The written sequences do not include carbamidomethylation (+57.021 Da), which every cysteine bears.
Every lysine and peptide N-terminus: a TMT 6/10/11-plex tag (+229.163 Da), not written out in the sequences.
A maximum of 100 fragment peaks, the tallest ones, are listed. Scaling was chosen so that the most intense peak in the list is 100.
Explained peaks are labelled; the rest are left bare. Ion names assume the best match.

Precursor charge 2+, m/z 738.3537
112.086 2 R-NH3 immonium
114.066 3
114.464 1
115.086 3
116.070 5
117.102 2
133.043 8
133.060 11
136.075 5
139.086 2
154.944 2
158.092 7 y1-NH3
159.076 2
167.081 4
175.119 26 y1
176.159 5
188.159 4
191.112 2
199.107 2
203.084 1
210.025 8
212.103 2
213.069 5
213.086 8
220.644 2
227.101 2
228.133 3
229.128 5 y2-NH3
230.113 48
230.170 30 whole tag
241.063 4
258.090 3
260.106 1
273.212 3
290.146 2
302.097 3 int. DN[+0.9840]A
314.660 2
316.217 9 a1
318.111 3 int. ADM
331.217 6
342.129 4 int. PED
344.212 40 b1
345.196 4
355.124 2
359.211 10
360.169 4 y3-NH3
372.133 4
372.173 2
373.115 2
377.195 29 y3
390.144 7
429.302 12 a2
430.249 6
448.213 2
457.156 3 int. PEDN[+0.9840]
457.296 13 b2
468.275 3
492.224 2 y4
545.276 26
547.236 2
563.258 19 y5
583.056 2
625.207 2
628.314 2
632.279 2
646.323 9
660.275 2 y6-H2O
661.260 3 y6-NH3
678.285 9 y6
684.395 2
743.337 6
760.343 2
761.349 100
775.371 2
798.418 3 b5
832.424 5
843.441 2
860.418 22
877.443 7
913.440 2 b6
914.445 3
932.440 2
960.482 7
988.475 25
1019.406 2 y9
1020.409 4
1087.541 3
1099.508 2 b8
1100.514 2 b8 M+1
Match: NIPEDN[+0.9840]ADMAR
Est. probability: 99%
PTMs: deamidation on N6; Calculated mass: 1474.6925 Da; Bonds covered: 7 of 10; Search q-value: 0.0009; Protein match: Bifunctional purine biosynthesis protein ATIC (ATIC, P31939); Organism: Homo sapiens; Precursor neutral mass: 1474.693 Da; Stretches of unproven order: P3-D5, M9-A10

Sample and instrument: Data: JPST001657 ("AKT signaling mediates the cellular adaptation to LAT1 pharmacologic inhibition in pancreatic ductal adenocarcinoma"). Organism of origin: Homo sapiens. Sample details: strain: MIA PaCa-2; material: cells. The proteins were cleaved with trypsin. Run on Q Exactive.